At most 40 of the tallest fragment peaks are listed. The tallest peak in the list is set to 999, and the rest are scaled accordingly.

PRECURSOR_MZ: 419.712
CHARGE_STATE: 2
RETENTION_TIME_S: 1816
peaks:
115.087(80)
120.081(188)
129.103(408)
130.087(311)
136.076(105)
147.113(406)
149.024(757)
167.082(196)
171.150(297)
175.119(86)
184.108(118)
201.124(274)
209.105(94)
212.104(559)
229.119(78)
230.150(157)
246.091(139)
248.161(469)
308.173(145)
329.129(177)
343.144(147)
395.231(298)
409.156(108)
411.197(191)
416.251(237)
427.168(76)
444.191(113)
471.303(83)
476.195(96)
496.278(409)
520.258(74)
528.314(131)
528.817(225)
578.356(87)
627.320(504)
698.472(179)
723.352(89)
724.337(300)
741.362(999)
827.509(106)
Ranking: {"PNMTFTK": "99%"}
PTMs: none; Chemical formula: C37H59N9O11S; Monoisotopic mass: 837.4055 Da; Bond coverage: 6 of 6; Observed mass: 837.409 Da
Peak annotations: [(120.081, "imm F"), (129.103, "y1-H2O"), (130.087, "y1-NH3"), (147.113, "y1"), (184.108, "a2"), (212.104, "b2"), (230.150, "y2-H2O"), (246.091, "NM internal"), (248.161, "y2"), (343.144, "b3"), (395.231, "y3"), (411.197, "precursor-NH3^2"), (427.168, "b4-NH3"), (444.191, "b4"), (496.278, "y4"), (627.320, "y5"), (723.352, "y6-H2O"), (724.337, "y6-NH3"), (741.362, "y6")]

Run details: The sample comes from Homo sapiens. The fragments were produced by HCD.